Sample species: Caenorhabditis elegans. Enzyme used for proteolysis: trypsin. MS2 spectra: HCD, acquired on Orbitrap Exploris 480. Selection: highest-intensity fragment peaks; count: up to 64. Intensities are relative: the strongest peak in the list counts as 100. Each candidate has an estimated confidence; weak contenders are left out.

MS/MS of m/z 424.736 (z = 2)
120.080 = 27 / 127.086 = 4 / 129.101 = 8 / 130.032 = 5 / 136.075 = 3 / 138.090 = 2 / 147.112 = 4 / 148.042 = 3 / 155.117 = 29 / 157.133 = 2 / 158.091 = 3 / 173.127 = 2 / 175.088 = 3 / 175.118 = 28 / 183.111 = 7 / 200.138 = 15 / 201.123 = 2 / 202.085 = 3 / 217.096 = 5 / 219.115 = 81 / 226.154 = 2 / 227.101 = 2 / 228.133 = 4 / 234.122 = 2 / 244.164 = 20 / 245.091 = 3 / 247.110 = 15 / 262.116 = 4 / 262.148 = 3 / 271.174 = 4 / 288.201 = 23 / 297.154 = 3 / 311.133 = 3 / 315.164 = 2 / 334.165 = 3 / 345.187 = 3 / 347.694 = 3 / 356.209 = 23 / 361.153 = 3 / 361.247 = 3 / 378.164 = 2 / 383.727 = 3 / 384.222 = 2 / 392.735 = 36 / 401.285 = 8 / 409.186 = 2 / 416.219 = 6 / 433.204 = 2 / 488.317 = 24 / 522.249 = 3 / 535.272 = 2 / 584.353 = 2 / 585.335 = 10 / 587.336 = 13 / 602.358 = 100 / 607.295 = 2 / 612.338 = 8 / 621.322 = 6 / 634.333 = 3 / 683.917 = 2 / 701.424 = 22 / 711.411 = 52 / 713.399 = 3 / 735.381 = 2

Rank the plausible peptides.
M[+15.9949]VNSILR (confidence 99%)

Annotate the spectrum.
y1-NH3: 158.091
int SI-CO: 173.127
y1: 175.118
b2-CH4SO: 183.111
int SI: 201.123
a2: 219.115
b2: 247.110
y2-NH3: 271.174
y2: 288.201
b3-CH4SO: 297.154
int NSI: 315.164
b3: 361.153
parent-CH4SO++: 392.735
y3: 401.285
parent-NH3++: 416.219
y4: 488.317
y5-H2O: 584.353
y5-NH3: 585.335
y5: 602.358
y6: 701.424

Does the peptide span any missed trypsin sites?
Zero missed sites.